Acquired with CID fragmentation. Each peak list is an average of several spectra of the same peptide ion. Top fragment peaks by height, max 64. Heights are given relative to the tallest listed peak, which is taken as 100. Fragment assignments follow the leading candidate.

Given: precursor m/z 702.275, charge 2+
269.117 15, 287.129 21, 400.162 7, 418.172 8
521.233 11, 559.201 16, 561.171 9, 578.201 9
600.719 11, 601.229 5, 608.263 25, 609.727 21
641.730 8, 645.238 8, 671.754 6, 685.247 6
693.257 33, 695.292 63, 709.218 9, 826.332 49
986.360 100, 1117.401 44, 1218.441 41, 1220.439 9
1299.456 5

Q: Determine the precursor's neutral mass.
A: Using (m/z − 1.00728) × 2, the mass is 1402.535 Da.

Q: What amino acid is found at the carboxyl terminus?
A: Lysine [K].

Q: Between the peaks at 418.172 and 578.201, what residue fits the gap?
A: Peak-to-peak difference 160.029; matches cysteine (C) with carbamidomethylation, residue mass 160.031.

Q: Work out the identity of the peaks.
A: y4 (521.23), y5 +S (608.26), y6 +S (695.29), y7 +M (826.33), y8 +C(cam) (986.36), y9 +M (1117.40), y9^2 (559.20), y10 +T (1218.44), y10^2 (609.73), y11^2 +A (645.24), b3 +NAT (287.13), b4 +M (418.17), b5 +C(cam) (578.20), y10-18^2 (600.72), b3-18 (269.12), b4-18 (400.16), b5-17 (561.17), prec-18^2 (693.26), y10-18^2+i (601.23)

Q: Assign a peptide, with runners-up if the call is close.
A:
* NATMC(cam)MSSQDMK (prob. 0.99)

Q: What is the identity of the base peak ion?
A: Assignment for m/z 986.360: y8, i.e. the last 8 residues (CMSSQDMK), charge 1+.